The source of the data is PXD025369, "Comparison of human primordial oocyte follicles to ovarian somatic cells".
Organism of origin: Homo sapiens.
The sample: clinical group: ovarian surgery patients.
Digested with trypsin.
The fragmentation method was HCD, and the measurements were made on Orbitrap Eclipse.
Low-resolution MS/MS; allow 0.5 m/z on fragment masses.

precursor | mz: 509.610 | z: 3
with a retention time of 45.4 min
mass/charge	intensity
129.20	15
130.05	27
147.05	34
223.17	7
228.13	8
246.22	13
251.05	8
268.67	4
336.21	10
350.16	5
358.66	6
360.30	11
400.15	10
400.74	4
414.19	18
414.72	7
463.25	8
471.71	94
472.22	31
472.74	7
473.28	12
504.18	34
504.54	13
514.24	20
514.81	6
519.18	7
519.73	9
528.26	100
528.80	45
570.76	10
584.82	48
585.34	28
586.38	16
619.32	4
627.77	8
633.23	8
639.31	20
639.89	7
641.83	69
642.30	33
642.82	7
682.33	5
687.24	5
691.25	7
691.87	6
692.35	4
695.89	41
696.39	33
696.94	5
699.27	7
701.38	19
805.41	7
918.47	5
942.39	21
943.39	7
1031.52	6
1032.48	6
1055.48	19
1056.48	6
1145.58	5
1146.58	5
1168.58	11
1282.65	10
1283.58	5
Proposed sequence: YLKEYQDLLNVK isolated at M+1 [80%]
Identified fragments:
130.05,y1-NH3
147.05,y1
228.13,y2-H2O
246.22,y2
360.30,y3
473.28,y4
586.38,y5
701.38,y6